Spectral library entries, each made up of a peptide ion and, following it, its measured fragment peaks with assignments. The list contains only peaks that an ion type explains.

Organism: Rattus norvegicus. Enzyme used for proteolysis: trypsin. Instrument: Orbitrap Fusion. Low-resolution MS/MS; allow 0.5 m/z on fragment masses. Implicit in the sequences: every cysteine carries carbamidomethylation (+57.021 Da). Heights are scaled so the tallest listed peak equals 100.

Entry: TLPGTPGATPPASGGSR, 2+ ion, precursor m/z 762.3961
-----
175.15   18 y1+
187.14   29 a2+
569.29   10 y13-H2O++
631.36   11 y7+
711.34   9 y8-NH3+
728.41   73 y8+
729.37   21 y8+ iso1
829.42   23 y9+
875.46   28 b10-H2O+
957.52   17 y11+
1054.54   100 y12+
1055.56   32 y12+ iso1
1212.55   9 y14+
1309.67   10 y15+
-----
Estimated confidence: confident

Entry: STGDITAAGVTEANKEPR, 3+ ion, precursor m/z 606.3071
-----
161.08   39 a2+
171.06   31 b2-H2O+
188.99   41 b2+
201.09   35 y3++
272.25   100 y2+
323.97   24 b7++
529.16   22 y4+
586.41   34 y11++
643.24   31 y5+
714.42   34 y6+
843.50   27 y7+
944.48   68 y8+
1100.72   33 y10+
1171.65   34 y11+
-----
Estimated confidence: confident